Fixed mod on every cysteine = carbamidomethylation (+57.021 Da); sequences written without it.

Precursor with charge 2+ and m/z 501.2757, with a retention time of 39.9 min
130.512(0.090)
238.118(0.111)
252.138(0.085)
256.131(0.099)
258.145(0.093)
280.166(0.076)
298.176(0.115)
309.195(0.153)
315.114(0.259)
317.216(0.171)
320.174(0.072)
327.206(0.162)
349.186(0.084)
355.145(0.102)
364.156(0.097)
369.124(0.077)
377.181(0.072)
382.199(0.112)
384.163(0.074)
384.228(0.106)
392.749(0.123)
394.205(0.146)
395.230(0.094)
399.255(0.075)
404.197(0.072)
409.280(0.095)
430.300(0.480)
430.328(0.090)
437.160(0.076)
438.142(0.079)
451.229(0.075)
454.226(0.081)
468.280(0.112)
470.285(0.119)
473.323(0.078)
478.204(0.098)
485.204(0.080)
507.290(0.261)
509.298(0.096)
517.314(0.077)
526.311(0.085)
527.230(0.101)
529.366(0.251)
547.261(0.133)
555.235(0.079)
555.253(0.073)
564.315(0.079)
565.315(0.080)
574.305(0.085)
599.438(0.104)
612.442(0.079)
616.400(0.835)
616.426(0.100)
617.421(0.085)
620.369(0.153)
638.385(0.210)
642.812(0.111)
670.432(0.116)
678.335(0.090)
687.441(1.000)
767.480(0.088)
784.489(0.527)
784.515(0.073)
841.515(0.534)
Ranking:
1. CGPASVIGIK, probability 99%
Modified residues: only the fixed ones
Elemental formula: C43H76N12O13S
Theoretical neutral mass: 1000.5376 Da
Explained intensity: 45%
Cleavages seen: 7 of 9
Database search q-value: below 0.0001
Protein: Transglutaminase-like domain-containing protein (LOC116057795, A0A8C9YM72)
Protein positions: 353-362
Marked peaks: 687.44 y7; 616.40 y6; 841.52 y9; 784.49 y8; 430.30 y4; 315.11 b3; 529.37 y5; 317.22 y3; 392.75 y8²⁺; 468.28 PASVI internal; 258.15 ASV internal

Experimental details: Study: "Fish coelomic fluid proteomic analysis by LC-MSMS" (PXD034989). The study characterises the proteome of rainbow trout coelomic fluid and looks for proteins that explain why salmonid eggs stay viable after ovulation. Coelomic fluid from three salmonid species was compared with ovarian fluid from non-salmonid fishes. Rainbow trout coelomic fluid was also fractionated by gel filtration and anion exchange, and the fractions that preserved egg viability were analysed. Peptides were generated by digestion with trypsin. Instrument for these spectra: timsTOF Pro.